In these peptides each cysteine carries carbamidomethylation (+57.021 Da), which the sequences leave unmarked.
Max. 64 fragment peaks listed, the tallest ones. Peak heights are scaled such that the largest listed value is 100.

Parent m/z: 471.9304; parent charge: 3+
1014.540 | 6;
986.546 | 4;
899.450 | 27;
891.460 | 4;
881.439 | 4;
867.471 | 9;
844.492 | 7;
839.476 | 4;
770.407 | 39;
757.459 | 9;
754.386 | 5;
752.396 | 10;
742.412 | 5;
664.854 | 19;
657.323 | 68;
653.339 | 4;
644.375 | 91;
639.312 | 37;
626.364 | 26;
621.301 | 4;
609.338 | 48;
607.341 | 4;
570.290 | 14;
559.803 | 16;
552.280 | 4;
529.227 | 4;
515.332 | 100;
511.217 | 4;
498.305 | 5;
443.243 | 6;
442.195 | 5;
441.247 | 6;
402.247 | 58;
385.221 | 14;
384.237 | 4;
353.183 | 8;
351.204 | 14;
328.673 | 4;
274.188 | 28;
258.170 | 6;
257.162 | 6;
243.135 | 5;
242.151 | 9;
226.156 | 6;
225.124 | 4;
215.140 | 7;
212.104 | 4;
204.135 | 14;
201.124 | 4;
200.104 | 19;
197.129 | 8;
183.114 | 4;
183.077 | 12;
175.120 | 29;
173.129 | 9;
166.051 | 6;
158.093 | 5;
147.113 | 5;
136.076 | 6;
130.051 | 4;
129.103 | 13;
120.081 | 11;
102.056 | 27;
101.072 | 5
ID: KPNTESLELQVR [0.99]
Modifications: none
Formula: C60H104N18O21
Precursor mass error: +5.0 ppm
Bond coverage: 9 of 11
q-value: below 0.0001
Protein match: Extended synaptotagmin-1 (ESYT1, A0AAF6DMB5)
Residues: 868-879
Taxon: Bos taurus
Measured neutral mass: 1412.769 Da
Assignments: 101.072 is immonium Q | 102.056 is immonium E | 158.093 is y1-NH3 | 173.129 is int SL-CO | 175.120 is y1 | 183.114 is int SL-H2O | 201.124 is int SL | 212.104 is int PN | 215.140 is int LE-CO | 225.124 is int LE-H2O | 226.156 is b2 | 242.151 is int LQ | 243.135 is int LE | 257.162 is y2-NH3 | 258.170 is y4++ | 274.188 is y2 | 384.237 is y3-H2O | 385.221 is y3-NH3 | 402.247 is y3 | 441.247 is b4 | 442.195 is int PNTE | 498.305 is y4-NH3 | 515.332 is y4 | 529.227 is int PNTES | 552.280 is b5-H2O | 570.290 is b5 | 626.364 is y5-H2O | 639.312 is b6-H2O | 644.375 is y5 | 657.323 is b6 | 742.412 is a7 | 752.396 is b7-H2O | 757.459 is y6 | 770.407 is b7 | 844.492 is y7 | 881.439 is b8-H2O | 899.450 is b8

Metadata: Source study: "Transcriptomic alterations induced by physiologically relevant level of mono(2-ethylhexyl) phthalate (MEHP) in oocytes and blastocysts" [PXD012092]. The sample under study is from Bos taurus. Recorded for this sample: material: in vitro matured oocytes (pool of 200). The protease used was trypsin. MS instrument: Q Exactive.